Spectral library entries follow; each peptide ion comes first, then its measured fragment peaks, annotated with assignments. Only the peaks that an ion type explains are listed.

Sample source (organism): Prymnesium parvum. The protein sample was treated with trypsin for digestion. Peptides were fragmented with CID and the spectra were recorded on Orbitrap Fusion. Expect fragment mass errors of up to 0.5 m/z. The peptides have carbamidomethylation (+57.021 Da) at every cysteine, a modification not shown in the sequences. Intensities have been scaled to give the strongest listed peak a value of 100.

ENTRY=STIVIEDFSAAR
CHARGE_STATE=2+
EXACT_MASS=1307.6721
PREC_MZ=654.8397
# m/z (Th);rel_int (%);ion
246.1;9.4;y2
284.2;35.1;b3-H2O
302.2;19.0;b3
317.2;32.4;y3
383.2;6.1;b4-H2O
401.2;43.6;b4
404.3;34.3;y4
486.3;5.7;a5
496.3;16.1;b5-H2O
504.4;5.1;y9++
514.4;41.9;b5
551.3;19.7;y5
560.8;21.2;y10++
625.4;14.5;b6-H2O
643.5;11.9;b6
645.8;63.9;precursor-H2O++
666.4;37.9;y6
795.4;92.8;y7
887.5;9.5;b8-H2O
888.4;4.9;b8-H2O M+1
908.5;100.0;y8
992.5;21.0;b9
1007.5;47.3;y9
1045.7;4.9;b10-H2O
1120.6;8.8;y10
Confidence: firm